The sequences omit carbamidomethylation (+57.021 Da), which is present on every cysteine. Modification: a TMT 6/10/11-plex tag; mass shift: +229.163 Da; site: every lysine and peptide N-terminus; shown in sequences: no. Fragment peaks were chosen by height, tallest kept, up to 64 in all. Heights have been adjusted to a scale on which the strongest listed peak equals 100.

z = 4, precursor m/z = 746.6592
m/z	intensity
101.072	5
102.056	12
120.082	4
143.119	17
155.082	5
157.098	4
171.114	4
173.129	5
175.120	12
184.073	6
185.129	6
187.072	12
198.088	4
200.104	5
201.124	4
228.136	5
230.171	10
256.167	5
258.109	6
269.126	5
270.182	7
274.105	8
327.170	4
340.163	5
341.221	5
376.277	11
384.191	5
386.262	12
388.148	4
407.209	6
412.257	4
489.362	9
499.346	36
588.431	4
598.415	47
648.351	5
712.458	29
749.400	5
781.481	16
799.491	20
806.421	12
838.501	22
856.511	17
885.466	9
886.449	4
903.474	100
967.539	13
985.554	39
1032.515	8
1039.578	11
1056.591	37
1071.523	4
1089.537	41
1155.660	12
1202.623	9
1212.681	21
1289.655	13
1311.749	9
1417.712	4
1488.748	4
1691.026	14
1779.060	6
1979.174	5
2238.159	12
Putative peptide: GVLVNSGEAVGVIAAQSIGEPGTQLTMR
Probability: 99%
Formula: C125[13C]4H220N35[15N]O42S
Error: +2.2 ppm
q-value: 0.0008
Protein: DNA-directed RNA polymerase subunit beta' (rpoC, Q0K607)
Residues: 912-939
Species: Cupriavidus necator
Measured neutral mass: 2982.608 Da
Stretches of unproven order: G1-V2, I13-A14, Q24-L25, T26-M27
Marked peaks: 175.120 is y1, 407.209 is y3, 648.351 is y5, 749.400 is y6, 806.421 is y7, 903.474 is y8, 1032.515 is y9, 1089.537 is y10, 1202.623 is y11, 1289.655 is y12, 1417.712 is y13, 1488.748 is y14, 386.262 is b2, 499.346 is b3, 598.415 is b4, 712.458 is b5, 799.491 is b6, 856.511 is b7, 985.554 is b8, 1056.591 is b9, 1155.660 is b10, 1212.681 is b11, 1311.749 is b12, 885.466 is y8-H2O, 886.449 is y8-NH3, 1071.523 is y10-H2O, 781.481 is b6-H2O, 838.501 is b7-H2O, 967.539 is b8-H2O, 143.119 is internal-AV-CO, 155.082 is internal-PG, 157.098 is internal-VG, 171.114 is internal-AV, 173.129 is internal-SI-CO, 185.129 is internal-IA, 187.072 is internal-GE, 200.104 is internal-AQ, 201.124 is internal-SI, 228.136 is internal-AVG, 256.167 is internal-VGV, 258.109 is internal-GEA, 270.182 is internal-GVI, 274.105 is internal-SGE, 341.221 is internal-GVIA, 384.191 is internal-PGTQ, 388.148 is internal-NSGE, 101.072 is immonium Q, 102.056 is immonium E, 230.171 is intact tag

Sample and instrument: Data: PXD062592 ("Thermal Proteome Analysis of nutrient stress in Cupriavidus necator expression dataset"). Sample: Cupriavidus necator H16. The sample: strain: H16; material: cells. Proteolytic enzyme: trypsin. The mass spectrometer used for acquisition was Q Exactive. These are deconvoluted peaks, so an ion of higher charge, the precursor included, can appear at its 1+ m/z.